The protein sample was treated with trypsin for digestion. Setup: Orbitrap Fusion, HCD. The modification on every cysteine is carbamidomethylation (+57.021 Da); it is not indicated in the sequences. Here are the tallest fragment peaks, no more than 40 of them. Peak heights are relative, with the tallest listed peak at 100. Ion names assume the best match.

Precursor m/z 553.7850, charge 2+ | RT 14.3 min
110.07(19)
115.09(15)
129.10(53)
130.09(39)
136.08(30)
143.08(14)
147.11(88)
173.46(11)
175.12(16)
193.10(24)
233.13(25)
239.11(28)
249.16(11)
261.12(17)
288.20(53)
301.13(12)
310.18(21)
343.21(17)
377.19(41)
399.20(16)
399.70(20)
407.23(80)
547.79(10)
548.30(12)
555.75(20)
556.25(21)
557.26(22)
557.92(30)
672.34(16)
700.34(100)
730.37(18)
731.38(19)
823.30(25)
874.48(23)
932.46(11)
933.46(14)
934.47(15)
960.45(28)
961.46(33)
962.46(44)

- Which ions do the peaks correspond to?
  147.11 → y1 +K
310.18 → y2 +Y
407.23 → y3 +P
730.37 → y6 +PPE
377.19 → b3 +GYR
700.34 → b6 +PPE
399.20 → b7^2 +P
960.45 → b8 +Y
129.10 → y1-H2O
130.09 → y1-NH3
193.10 → a2
672.34 → a6
932.46 → a8
233.13 → int. PY-CO
261.12 → int. PY
136.08 → imm Y
961.46 → b8 isotope

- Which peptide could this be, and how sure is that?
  {"GYRPPEPYK": "99%"}

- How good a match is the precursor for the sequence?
  theoretical_mz=553.7851; error=-0.2 ppm.

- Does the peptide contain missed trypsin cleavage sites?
  Zero missed sites.

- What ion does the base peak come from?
  Assignment for m/z 700.34: b6, i.e. the first 6 residues (GYRPPE), charge 1+.